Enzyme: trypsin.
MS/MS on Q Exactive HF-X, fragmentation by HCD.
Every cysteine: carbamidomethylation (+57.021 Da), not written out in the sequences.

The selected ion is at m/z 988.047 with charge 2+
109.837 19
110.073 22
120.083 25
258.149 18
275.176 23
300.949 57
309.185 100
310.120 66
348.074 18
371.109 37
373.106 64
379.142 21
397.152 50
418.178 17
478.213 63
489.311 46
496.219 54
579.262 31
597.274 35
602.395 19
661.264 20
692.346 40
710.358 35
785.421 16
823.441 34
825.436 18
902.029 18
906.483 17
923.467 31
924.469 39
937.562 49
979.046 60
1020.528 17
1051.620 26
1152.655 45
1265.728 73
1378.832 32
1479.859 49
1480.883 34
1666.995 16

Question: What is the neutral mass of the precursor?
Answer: 1974.079 Da, calculated as (m/z − 1.00728) × 2.

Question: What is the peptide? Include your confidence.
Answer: DGHSVTILTNPTHITIQK
How sure: secure

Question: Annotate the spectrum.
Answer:
110.073 → imm. H
258.149 → y2-17
275.176 → y2
310.120 → b3
379.142 → b4-18
397.152 → b4
478.213 → b5-18
489.311 → y4
496.219 → b5
579.262 → b6-18
597.274 → b6
602.395 → y5
692.346 → b7-18
710.358 → b7
785.421 → b15-18^2+
823.441 → b8
902.029 → y16^2+
906.483 → b9-18
937.562 → y8
979.046 → precursor-18^2+
1020.528 → b10-18
1051.620 → y9
1152.655 → y10
1265.728 → y11
1378.832 → y12
1479.859 → y13

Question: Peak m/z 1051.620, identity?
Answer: You are looking at y9 at m/z 1051.620, which corresponds to the last 9 residues (NPTHITIQK), charge 1+.

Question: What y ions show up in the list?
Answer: y2, y4, y5, y8, y9, y10, y11, y12, y13 and y16.